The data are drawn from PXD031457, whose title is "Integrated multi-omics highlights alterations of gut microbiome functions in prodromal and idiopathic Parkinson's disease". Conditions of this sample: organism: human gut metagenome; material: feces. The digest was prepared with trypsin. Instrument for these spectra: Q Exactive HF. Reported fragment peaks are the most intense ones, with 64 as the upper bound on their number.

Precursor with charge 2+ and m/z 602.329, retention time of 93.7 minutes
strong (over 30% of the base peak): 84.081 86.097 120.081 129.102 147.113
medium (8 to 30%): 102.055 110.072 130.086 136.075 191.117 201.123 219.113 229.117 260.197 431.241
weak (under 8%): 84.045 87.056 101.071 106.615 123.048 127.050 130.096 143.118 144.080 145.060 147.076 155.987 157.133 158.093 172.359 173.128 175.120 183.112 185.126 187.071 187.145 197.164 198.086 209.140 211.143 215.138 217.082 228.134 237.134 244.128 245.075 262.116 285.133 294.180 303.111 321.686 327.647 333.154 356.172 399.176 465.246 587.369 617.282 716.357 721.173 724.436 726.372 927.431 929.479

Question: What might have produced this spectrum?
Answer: AFNFHVIDLK - secure, 99%

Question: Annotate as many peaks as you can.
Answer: 147.113 is y1, 260.197 is y2, 587.369 is y5, 724.436 is y6, 219.113 is b2, 333.154 is b3, 617.282 is b5, 716.357 is b6, 129.102 is y1-H2O, 130.086 is y1-NH3, 927.431 is b8-NH3, 191.117 is a2, 201.123 is internal ID-CO, 209.140 is internal HV-CO, 229.117 is internal ID, 237.134 is internal HV, 262.116 is internal FN, 285.133 is internal FH, 399.176 is internal NFH, 465.246 is internal HVID, 84.081 is Imm-K-NH3, 86.097 is Imm-L/I, 87.056 is Imm-N, 110.072 is Imm-H, 120.081 is Imm-F

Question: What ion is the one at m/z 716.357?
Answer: The signal at m/z 716.357 corresponds to b6, namely the first 6 residues (AFNFHV), charge 1+.